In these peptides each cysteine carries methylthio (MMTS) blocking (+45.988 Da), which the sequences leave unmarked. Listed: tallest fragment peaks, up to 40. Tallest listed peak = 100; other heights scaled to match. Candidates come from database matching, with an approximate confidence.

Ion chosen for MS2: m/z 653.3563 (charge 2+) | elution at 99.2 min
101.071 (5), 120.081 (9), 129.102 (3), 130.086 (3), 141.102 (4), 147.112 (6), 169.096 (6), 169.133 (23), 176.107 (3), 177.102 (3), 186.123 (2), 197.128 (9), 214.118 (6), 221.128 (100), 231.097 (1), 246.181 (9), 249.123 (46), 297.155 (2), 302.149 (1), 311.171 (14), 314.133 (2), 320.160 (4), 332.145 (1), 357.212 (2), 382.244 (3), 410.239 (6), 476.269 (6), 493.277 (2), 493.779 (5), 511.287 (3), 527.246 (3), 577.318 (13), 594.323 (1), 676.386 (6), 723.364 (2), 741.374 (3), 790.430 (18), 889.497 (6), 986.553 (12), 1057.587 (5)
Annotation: 120.081 Imm-F | 129.102 y1-H2O | 130.086 y1-NH3 | 141.102 int. AP-CO | 147.112 y1 | 169.096 int. AP | 169.133 int. PV-CO | 186.123 int. VN-CO | 197.128 int. PV | 214.118 int. VN | 221.128 a2 | 231.097 int. TE | 246.181 y2 | 249.123 b2 | 302.149 b3-H2O | 311.171 int. PVN | 314.133 int. TTE-H2O | 320.160 b3 | 332.145 int. TTE | 357.212 y3-H2O | 410.239 int. PVNV | 476.269 y4 | 493.779 y9++ | 511.287 int. PVNVT | 577.318 y5 | 594.323 y11-NH3++ | 676.386 y6 | 790.430 y7 | 889.497 y8 | 986.553 y9 | 1057.587 y10
Suggested sequence: TFAPVNVTTEVK [99%]
Modified residues: none | Molecular formula: C59H96N14O19 | Precursor error: +0.3 ppm | Bond coverage: 9 of 11 | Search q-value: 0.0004

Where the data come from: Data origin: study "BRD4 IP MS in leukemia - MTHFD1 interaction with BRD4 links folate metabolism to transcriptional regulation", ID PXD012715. Organism of origin: Homo sapiens. The sample: strain: MV4-11; material: nuclear extract of leukemia cells; treatment: anti-BRD4 pull-down; extract: BRD4 immunopurification, on-bead digest. Protein digestion was performed with trypsin. The spectra come from Q Exactive, and fragmentation was by HCD.